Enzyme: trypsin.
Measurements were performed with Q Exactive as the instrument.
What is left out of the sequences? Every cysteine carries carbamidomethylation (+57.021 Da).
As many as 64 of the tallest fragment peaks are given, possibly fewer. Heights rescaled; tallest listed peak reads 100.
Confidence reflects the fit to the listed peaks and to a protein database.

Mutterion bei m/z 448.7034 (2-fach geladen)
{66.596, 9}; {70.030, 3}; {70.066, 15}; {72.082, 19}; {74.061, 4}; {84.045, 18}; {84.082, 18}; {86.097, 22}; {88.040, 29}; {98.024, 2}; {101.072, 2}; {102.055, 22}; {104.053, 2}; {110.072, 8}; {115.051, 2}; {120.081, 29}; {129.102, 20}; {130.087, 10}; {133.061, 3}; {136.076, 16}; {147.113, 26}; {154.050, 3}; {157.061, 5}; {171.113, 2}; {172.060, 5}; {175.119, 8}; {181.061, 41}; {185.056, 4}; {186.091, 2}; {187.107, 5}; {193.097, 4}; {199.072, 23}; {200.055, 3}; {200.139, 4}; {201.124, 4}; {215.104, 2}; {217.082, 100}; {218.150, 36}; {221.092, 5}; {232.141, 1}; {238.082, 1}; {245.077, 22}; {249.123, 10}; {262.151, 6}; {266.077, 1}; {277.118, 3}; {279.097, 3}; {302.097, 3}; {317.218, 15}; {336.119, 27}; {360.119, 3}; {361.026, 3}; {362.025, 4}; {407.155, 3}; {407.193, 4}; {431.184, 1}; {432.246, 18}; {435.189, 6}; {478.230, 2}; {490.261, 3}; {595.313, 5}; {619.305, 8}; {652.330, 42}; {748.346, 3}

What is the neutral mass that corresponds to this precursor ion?
The value is 895.392 Da, the product of (m/z − 1.00728) and 2.

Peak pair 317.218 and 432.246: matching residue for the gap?
A gap of 115.028 fits aspartate (D), residue mass 115.027.

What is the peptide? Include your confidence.
DEGYDVAK (prob. 99%)

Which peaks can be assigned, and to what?
217.082: a2, 652.330: y6, 218.150: y2, 88.040: a1, 336.119: internal GYD, 147.113: y1, 102.055: immonium E, 245.077: b2, 129.102: y1-H2O, 72.082: immonium V, 84.082: immonium K-NH3, 84.045: immonium E-H2O, 432.246: y4, 136.076: immonium Y, 317.218: y3, 130.087: y1-NH3, 435.189: internal GYDV, 221.092: internal GY, 187.107: internal DV-CO, 595.313: y5, 200.139: y2-H2O, 193.097: internal GY-CO, 201.124: y2-NH3, 302.097: b3, 279.097: internal YD, 171.113: internal VA, 215.104: internal DV

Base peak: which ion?
The signal at m/z 217.082 corresponds to a2, namely the first 2 residues (DE), charge 1+, minus CO.